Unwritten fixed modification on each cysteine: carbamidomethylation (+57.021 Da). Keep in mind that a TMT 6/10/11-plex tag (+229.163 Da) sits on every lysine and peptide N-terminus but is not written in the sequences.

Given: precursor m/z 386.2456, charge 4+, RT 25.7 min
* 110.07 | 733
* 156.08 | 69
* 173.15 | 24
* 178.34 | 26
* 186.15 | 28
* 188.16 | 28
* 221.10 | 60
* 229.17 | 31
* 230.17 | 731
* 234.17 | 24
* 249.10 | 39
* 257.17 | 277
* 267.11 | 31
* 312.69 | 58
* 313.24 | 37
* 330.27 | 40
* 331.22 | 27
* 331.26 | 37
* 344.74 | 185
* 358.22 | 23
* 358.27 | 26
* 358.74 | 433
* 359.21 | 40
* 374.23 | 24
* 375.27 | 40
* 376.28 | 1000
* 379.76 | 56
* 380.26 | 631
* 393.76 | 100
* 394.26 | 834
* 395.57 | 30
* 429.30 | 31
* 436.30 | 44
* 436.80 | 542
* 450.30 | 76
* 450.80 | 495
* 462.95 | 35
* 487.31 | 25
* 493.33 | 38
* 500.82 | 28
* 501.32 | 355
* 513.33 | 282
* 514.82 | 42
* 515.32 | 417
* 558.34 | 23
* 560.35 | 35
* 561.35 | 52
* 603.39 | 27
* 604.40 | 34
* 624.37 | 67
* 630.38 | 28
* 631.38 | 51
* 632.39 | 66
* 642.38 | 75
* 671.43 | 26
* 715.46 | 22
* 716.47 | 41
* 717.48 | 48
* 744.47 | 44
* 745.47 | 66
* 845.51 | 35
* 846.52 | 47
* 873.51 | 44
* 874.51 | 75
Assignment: EKALEHK
Probability correct: 99%
Formula: C61[13C]12H123N14[15N]3O18; Calculated mass: 1540.9546 Da; Share of listed intensity explained: 62%; Bond coverage: 5 of 6; From protein: Eukaryotic translation initiation factor 3 subunit A (EIF3A, Q14152); Taxon: Homo sapiens
Interpreted peaks: y_1 at 376.28, y_2 at 513.33, y_2++ at 257.17, y_3 at 642.38, b_2 at 716.47, b_2++ at 358.74, b_3++ at 394.26, b_4++ at 450.80, b_5++ at 515.32, y_1-H2O at 358.27, y_3-H2O at 624.37, y_3-H2O++ at 312.69, a_1 at 331.22, internal EH-H2O at 249.10, internal EH at 267.11, internal KA at 429.30, internal KALE at 671.43, immonium H at 110.07, tag ion at 230.17

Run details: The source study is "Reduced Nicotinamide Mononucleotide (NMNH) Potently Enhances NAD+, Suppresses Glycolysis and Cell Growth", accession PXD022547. The analysed material came from Homo sapiens. The sample: material: cultured cells. The protease used was trypsin. Instrument and fragmentation method: Orbitrap Fusion Lumos, HCD.